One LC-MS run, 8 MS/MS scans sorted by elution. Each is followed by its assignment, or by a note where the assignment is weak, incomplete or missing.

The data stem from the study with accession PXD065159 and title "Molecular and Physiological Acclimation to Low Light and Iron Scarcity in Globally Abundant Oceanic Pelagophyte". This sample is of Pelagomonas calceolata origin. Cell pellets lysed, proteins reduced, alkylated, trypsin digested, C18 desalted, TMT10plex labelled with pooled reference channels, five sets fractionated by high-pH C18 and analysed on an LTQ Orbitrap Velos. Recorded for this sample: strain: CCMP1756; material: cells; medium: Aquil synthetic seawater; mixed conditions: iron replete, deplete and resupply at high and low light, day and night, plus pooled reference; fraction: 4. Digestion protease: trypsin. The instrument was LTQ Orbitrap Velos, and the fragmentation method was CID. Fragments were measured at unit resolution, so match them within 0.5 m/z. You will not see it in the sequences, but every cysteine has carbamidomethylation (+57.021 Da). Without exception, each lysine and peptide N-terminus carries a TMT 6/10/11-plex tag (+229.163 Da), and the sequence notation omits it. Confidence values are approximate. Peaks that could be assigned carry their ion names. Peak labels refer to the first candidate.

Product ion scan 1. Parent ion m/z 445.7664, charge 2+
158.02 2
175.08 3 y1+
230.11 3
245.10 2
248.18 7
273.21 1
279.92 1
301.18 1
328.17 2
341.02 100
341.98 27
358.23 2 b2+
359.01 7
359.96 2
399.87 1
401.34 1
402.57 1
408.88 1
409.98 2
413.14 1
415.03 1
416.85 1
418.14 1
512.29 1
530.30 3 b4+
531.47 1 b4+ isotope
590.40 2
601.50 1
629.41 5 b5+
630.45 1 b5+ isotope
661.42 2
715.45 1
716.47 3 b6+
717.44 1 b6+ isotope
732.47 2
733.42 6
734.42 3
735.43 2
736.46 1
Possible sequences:
#1 AGATVSR [leaning]

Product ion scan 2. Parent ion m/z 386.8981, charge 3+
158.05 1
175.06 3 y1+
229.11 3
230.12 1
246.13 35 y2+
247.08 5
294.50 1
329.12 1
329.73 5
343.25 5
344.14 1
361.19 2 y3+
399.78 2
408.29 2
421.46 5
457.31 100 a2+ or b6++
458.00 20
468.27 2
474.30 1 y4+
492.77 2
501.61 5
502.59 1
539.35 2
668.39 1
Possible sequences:
#1 RVAELDAR [fairly confident]
PTMs: only the fixed ones | Calculated monoisotopic mass: 1157.6720 Da | Residues the ladder does not order: R1-E4

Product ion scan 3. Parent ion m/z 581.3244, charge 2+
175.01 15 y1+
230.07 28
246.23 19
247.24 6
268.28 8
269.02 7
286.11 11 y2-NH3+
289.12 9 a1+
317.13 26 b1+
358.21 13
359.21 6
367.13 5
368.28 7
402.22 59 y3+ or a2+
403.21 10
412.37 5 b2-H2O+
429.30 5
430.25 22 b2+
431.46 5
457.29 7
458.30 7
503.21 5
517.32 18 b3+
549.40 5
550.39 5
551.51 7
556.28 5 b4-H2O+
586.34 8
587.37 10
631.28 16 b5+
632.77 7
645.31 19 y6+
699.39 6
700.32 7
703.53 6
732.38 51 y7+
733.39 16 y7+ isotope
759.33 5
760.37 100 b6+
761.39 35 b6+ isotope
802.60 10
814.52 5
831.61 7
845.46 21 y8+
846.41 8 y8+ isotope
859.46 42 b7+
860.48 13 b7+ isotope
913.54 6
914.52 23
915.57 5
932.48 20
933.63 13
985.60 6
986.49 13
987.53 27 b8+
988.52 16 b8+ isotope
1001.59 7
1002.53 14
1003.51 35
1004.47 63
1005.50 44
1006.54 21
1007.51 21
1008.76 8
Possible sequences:
#1 SLSGGEVQR [fairly confident]
PTMs: only the fixed ones | Calculated monoisotopic mass: 1160.6352 Da | Taxon: Pelagomonas calceolata | Residues the ladder does not order: none

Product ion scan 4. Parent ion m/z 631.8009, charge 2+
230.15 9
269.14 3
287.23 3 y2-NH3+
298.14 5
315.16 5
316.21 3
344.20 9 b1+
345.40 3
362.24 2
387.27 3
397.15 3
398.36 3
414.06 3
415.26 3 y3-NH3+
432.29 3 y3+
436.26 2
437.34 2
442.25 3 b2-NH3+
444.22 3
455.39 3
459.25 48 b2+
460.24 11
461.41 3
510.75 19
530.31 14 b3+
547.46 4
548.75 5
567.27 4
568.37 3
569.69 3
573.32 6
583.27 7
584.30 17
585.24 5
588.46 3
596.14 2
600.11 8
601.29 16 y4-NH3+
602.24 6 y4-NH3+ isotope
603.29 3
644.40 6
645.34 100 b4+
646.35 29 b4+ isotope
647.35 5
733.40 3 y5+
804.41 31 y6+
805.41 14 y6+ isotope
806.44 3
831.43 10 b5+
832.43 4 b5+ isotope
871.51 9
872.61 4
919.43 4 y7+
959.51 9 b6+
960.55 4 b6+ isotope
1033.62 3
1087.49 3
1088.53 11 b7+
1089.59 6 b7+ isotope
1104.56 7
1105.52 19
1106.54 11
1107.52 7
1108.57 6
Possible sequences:
#1 NDADWQER [confident]
PTMs: only the fixed ones | Calculated monoisotopic mass: 1261.5890 Da | Taxon: Pelagomonas calceolata | Residues the ladder does not order: none

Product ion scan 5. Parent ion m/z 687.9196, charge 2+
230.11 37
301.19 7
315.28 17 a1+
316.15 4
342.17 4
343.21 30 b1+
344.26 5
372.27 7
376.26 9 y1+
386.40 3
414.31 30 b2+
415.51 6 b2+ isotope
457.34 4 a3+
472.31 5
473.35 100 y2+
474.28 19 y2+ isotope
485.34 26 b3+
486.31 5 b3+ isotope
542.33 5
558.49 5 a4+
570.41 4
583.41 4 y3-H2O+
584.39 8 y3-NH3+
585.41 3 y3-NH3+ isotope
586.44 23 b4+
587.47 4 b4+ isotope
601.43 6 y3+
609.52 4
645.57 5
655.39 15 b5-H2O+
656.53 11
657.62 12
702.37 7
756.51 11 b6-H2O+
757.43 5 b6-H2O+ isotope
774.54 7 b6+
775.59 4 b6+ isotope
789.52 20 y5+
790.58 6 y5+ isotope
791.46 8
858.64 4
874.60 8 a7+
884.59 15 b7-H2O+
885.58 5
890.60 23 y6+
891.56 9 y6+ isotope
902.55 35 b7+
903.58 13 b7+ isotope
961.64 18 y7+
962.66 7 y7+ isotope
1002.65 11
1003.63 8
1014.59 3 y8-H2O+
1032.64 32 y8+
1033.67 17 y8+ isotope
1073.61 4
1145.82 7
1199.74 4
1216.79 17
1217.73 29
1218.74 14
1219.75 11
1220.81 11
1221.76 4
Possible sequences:
#1 IAATSTQPK [confident]
PTMs: only the fixed ones | Calculated monoisotopic mass: 1373.8284 Da | Taxon: Pelagomonas calceolata | Residues the ladder does not order: S5-T6

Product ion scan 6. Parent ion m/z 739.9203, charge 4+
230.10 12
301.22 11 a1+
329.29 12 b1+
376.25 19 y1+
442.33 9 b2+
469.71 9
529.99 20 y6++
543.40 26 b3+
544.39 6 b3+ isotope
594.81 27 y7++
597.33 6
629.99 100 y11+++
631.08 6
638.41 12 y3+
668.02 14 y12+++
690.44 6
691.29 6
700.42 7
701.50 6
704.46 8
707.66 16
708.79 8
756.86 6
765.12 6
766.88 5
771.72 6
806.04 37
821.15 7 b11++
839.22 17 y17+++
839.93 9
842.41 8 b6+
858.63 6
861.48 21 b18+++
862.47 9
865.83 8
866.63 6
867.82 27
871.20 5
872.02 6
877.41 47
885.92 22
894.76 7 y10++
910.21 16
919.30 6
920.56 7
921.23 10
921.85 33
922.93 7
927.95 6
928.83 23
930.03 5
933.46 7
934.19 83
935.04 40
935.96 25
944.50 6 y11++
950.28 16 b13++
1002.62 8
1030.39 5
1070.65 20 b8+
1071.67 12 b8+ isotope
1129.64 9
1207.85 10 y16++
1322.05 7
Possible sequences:
#1 VLTPTTLDVKNEEYTRFDK [confident]
PTMs: only the fixed ones | Calculated monoisotopic mass: 2955.6526 Da | Taxon: Pelagomonas calceolata | Residues the ladder does not order: P4-T6, K10-N11, Y14-R16, F17-D18

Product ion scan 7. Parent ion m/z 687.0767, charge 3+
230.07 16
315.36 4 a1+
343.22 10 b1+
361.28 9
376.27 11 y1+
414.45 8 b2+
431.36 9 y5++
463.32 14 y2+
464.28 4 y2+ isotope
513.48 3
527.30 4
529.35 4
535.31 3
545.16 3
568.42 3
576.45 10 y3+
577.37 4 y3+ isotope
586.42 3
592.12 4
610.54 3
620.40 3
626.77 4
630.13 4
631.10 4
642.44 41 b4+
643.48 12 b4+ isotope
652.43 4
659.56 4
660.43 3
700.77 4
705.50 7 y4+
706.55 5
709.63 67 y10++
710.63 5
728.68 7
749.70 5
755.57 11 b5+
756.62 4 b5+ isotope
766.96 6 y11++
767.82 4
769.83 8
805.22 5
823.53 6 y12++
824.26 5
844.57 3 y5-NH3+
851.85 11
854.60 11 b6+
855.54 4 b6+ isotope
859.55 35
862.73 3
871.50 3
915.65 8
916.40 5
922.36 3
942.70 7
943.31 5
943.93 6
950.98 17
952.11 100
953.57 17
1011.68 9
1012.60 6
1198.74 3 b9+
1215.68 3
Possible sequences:
#1 LALDLVSQERELSK [confident]
PTMs: only the fixed ones | Calculated monoisotopic mass: 2058.2090 Da | Taxon: Pelagomonas calceolata | Residues the ladder does not order: S7-E9

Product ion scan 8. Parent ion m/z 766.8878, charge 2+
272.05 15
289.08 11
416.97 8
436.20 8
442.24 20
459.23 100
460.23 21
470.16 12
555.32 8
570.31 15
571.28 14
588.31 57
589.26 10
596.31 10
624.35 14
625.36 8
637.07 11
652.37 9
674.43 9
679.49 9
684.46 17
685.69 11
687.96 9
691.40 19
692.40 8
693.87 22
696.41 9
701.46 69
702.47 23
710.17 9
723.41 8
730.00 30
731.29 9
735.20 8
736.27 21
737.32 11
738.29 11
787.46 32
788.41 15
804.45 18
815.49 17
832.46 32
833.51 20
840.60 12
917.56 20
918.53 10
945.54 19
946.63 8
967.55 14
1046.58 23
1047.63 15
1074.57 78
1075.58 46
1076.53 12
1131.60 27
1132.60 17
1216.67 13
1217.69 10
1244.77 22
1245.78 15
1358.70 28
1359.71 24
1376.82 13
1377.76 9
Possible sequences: no reliable match